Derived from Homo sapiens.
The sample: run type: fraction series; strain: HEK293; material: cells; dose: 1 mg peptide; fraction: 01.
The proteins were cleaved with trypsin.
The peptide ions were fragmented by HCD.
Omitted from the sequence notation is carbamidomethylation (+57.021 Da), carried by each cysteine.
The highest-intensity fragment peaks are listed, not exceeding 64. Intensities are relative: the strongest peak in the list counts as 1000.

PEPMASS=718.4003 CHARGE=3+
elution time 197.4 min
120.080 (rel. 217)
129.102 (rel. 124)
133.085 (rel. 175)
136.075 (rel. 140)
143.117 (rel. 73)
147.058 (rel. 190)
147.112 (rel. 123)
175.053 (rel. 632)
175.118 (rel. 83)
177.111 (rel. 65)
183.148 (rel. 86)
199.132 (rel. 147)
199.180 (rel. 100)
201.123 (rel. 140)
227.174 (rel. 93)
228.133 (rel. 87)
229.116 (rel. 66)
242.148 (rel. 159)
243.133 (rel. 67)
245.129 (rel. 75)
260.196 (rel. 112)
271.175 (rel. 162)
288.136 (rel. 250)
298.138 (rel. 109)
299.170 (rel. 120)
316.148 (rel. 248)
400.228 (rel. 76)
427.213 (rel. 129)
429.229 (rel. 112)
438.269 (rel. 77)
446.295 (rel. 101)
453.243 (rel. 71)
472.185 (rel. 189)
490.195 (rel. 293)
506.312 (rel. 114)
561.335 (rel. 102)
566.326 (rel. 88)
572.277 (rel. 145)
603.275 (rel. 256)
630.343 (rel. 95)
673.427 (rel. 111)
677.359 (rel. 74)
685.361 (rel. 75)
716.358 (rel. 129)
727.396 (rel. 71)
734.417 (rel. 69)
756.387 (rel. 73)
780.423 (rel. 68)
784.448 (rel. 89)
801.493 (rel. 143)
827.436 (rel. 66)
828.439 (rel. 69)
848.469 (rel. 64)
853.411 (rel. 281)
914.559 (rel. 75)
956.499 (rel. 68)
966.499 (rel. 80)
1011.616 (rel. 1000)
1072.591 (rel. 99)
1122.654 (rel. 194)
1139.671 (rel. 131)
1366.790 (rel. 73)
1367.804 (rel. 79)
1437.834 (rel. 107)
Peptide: [+43.0058]-MISDLIAGGIQPLQNLSVLK - 0.99
Monoisotopic mass: 2152.1926 Da
Precursor error: -6.3 ppm
Share of listed intensity explained: 65%
Cleavages seen: 13 of 19
Neutral mass: 2152.179 Da
Stretches of unproven order: S3-D4, G8-I10, L13-Q14, N15-L16, S17-V18
Ion assignments: 147.112 y1, 260.196 y2, 446.295 y4, 673.427 y6, 914.559 y8, 1011.616 y9, 506.312 y9²⁺, 1139.671 y10, 1366.790 y13, 1437.834 y14, 175.053 b1, 288.136 b2, 490.195 b4, 603.275 b5, 716.358 b6, 129.102 y1-H2O, 784.448 y7-NH3, 1122.654 y10-NH3, 561.335 y10-H2O²⁺, 472.185 b4-H2O, 147.058 a1, 199.180 int(LI-CO), 201.123 int(IS), 227.174 int(LI), 228.133 int(NL), 229.116 int(DL), 242.148 int(IQ), 298.138 int(ISD-H2O), 299.170 int(GIQ), 316.148 int(ISD), 429.229 int(ISDL), 453.243 int(PLQN), 566.326 int(PLQNL), 1367.804 y13 13C